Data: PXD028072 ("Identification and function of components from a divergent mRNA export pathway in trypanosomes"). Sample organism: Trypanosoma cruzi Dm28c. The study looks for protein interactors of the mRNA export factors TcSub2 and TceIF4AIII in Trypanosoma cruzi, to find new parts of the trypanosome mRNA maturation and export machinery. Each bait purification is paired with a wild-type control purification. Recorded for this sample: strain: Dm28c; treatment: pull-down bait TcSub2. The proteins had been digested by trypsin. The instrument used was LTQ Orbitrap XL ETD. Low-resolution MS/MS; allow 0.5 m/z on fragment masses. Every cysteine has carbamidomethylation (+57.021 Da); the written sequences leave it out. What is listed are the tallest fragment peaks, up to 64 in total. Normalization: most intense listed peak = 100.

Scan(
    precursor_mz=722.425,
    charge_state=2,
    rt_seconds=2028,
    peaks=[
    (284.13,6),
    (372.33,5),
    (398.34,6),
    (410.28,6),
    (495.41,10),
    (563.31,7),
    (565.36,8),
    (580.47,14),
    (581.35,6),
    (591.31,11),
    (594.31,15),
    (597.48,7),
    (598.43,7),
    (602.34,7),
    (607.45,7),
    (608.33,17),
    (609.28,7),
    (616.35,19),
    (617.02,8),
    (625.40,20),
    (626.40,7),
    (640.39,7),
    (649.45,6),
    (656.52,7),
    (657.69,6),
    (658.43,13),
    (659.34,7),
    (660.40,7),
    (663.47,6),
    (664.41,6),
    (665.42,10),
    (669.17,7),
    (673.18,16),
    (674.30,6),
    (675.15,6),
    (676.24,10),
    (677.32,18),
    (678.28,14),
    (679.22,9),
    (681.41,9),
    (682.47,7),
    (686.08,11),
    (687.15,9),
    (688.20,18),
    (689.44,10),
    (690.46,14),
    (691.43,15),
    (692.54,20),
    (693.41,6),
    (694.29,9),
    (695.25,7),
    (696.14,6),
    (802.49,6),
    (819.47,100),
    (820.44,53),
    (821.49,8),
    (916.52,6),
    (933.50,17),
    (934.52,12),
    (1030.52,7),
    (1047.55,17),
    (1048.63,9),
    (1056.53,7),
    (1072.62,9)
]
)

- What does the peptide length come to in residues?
  13 residues in total.

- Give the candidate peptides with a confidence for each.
  VLALNNPPPRPQK - 0.99

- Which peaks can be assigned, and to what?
  372.33 = y3; 819.47 = y7; 410.28 = y7 2+; 933.50 = y8; 1047.55 = y9; 616.35 = y11 2+; 673.18 = y12 2+; 284.13 = b3; 1072.62 = b10; 1030.52 = y9-NH3; 608.33 = b6-NH3 or y5-NH3; 625.40 = y5 or b6; 820.44 = y7 iso1; 934.52 = y8 iso1; 1048.63 = y9 iso1

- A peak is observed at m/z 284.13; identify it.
  The peak at m/z 284.13 comes from b3, that is, the first 3 residues (VLA), charge 1+.

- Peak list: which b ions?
  b3 and b10.